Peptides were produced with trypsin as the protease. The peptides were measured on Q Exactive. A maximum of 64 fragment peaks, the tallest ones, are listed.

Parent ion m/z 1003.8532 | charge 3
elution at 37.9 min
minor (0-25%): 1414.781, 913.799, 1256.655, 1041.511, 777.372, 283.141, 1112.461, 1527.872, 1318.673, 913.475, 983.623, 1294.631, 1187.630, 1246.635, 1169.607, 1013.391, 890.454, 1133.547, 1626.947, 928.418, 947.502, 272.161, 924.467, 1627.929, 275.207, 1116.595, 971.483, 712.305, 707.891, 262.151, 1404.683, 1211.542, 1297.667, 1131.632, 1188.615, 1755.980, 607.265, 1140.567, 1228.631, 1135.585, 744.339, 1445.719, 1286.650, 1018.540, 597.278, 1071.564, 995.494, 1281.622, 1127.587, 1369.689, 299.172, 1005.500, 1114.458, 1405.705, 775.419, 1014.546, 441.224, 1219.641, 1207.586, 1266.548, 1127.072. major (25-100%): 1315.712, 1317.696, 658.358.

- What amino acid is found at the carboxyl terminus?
  K, lysine.

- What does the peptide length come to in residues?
  Its length is 27 residues.

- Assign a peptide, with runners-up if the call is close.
  1. VATPANWQDGDEVVIVPSLKDEEEIKK (99%)

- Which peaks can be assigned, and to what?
  1315.712 -> y11 | 658.358 -> y11^2 | 1414.781 -> y12 | 283.141 -> internal PAN | 1527.872 -> y13 | 890.454 -> y7 | 1626.947 -> y14 | 272.161 -> b3 | 275.207 -> y2 | 712.305 -> internal PANWQD | 707.891 -> y12^2 | 1131.632 -> y9 | 1228.631 -> y21^2 | 1135.585 -> y20^2 | 1018.540 -> y8 | 597.278 -> internal PANWQ | 1071.564 -> y19^2 | 1369.689 -> y24^2 | 775.419 -> y6 | 1219.641 -> y21-18^2 | 1266.548 -> b12-18 | 1127.072 -> y20-17^2
Looks chimeric with: TGNTDSLALENIGLETDSR, charge 2, m/z 1003.49; its peaks: 262.151 -> y2 | 607.265 -> y5 | 777.372 -> y7 | 1133.547 -> y10 | 1246.635 -> y11